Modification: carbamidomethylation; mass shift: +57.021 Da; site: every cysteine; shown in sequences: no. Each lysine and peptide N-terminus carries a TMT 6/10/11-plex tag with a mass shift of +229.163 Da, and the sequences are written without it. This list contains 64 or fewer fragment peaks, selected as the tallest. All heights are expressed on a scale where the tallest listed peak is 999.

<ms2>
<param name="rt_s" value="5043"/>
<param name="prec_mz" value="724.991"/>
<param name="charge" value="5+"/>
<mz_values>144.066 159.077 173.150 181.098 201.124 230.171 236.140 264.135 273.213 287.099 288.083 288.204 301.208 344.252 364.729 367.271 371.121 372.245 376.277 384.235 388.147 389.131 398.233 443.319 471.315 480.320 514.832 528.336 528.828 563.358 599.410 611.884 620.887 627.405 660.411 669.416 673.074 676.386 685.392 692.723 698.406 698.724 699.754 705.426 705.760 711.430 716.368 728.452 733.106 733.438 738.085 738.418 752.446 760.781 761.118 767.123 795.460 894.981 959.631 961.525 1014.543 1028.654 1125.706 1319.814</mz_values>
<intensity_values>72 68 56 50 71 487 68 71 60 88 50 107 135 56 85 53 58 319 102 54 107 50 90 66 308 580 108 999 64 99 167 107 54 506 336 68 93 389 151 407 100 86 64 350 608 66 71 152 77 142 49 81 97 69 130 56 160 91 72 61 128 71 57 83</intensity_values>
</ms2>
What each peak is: 376.277 is y1 +K, 367.271 is y2^2 +K, 959.631 is y4 +PE, 480.320 is y4^2, 738.085 is y13^3, 301.208 is b1 +A, 372.245 is b2 +A, 471.315 is b3 +V, 528.336 is b4 +G, 627.405 is b5 +V, 728.452 is b6 +T, 1014.543 is b9 +GND, 1028.654 is y5-98, 514.832 is y5-98^2, 1125.706 is y6-98, 563.358 is y6-98^2, 611.884 is y7-98^2, 1319.814 is y8-98, 660.411 is y8-98^2, 273.213 is a1, 344.252 is a2, 443.319 is a3, 599.410 is a5, 159.077 is internal TG, 201.124 is internal VT, 287.099 is internal GND, 388.147 is internal TGND, 698.406 is internal PNKE, 795.460 is internal PPNKE, 230.171 is tag ion, 738.418 is y13^3+i
Ranking:
  AAVGVTGNDITT(ph)PPNKEPPPS(ph)PEKK (80%)
  AAVGVTGNDIT(ph)TPPNKEPPPS(ph)PEKK (20%)
From protein: Microtubule-associated protein 4 (Map4, P27546)

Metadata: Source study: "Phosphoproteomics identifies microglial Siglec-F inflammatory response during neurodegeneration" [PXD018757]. The sample was obtained from Mus musculus. Conditions of this sample: method: TMT labelled, phosphopeptide enrichment, LC-MS/MS. For digestion, trypsin was used. MS/MS fragmentation: HCD.